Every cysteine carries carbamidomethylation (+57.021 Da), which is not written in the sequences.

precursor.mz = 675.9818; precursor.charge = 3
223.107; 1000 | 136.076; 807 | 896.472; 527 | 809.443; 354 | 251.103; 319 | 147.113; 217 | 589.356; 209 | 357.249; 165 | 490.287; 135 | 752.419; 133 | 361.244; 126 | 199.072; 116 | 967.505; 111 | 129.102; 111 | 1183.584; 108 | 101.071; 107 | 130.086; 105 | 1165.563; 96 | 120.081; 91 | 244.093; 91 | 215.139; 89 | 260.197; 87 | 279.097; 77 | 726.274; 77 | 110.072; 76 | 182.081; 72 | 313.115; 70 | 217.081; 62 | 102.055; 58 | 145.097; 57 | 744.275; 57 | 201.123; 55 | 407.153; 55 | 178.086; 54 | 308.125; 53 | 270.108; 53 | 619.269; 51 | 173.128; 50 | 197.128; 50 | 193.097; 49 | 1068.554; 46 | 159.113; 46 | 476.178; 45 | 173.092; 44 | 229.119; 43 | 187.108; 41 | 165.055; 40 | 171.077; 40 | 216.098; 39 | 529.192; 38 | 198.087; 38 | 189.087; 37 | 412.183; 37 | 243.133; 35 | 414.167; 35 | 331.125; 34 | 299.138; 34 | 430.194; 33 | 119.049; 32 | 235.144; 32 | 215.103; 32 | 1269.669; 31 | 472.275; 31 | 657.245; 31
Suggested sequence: SYYDQSVDTASGYVETIK [secure]
Intensity explained: 85%
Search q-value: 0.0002
Observed mass: 2024.924 Da
Order taken from the database: S1-Y2, S6-V7
Peak labels: Imm-Q = 101.071, Imm-E = 102.055, y_1-H2O = 129.102, y_1-NH3 = 130.086, Imm-Y = 136.076, int. TA-CO = 145.097, y_1 = 147.113, int. SV-CO = 159.113, int. TA = 173.092, int. SV = 187.108, int. DT-CO = 189.087, int. TI-H2O = 197.128, int. QS-H2O = 198.087, int. DT-H2O = 199.072, int. VE-CO = 201.123, int. VD = 215.103, int. TI = 215.139, int. QS = 216.098, int. DT = 217.081, a_2 = 223.107, int. VE = 229.119, int. DQ = 244.093, b_2 = 251.103, y_2 = 260.197, int. YD = 279.097, int. SGY = 308.125, int. DQS-H2O = 313.115, int. DQS = 331.125, y_3 = 361.244, int. YDQ = 407.153, b_3 = 414.167, int. DQSV = 430.194, y_4-H2O = 472.275, y_4 = 490.287, b_4 = 529.192, y_5 = 589.356, b_5 = 657.245, b_6-H2O = 726.274, y_6 = 752.419, y_7 = 809.443, y_8 = 896.472, y_9 = 967.505, y_10 = 1068.554, y_11-H2O = 1165.563, y_11 = 1183.584

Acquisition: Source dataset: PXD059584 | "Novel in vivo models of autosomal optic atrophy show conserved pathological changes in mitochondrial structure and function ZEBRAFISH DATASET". Species: Danio rerio. Recorded for this sample: material: larval heads. The digest was prepared with trypsin. These spectra were measured on Q Exactive. Where isotope peaks gave a fragment's charge, it was converted to its singly charged m/z.